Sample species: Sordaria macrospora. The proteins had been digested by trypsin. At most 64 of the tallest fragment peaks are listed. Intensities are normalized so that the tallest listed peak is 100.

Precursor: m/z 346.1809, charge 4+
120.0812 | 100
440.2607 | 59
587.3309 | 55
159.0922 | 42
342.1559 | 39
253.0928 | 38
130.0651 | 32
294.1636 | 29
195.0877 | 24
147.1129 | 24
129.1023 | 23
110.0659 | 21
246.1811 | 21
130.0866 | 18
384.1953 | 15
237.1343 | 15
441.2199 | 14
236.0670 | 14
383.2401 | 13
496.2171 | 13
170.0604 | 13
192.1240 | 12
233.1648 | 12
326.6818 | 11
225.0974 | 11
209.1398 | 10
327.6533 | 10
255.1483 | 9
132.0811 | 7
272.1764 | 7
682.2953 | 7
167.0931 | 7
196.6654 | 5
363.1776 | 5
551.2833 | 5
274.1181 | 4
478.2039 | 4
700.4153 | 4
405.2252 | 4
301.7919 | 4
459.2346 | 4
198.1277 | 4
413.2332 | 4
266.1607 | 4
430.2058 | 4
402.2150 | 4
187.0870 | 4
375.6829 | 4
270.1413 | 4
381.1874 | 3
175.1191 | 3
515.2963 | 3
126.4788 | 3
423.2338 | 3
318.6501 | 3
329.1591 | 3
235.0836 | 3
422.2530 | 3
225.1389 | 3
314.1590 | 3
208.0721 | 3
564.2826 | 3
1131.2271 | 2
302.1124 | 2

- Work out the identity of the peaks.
  147.1129 (y1); 246.1811 (y2); 383.2401 (y3); 192.1240 (y3^2+); 440.2607 (y4); 587.3309 (y5); 700.4153 (y6); 253.0928 (b2); 381.1874 (b3); 496.2171 (b4); 682.2953 (b5); 129.1023 (y1-H2O); 130.0866 (y1-NH3); 422.2530 (y4-H2O); 423.2338 (y4-NH3); 235.0836 (b2-H2O); 363.1776 (b3-H2O); 478.2039 (b4-H2O); 225.0974 (a2); 167.0931 (int. GH-CO); 195.0877 (int. GH); 209.1398 (int. HV-CO); 237.1343 (int. HV); 266.1607 (int. HK); 274.1181 (int. DW-CO); 302.1124 (int. DW); 342.1559 (int. FGH); 430.2058 (int. KDW); 120.0812 (immonium F); 159.0922 (immonium W)

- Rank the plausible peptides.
  DHKDWLFGHVK
Estimated confidence: very high
Also possible: none

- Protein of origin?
  Lccl domain-containing protein (SMACR_05177, A0A8S8ZSJ7), residues 98 to 108.

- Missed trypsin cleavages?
  1 left uncut: after K3.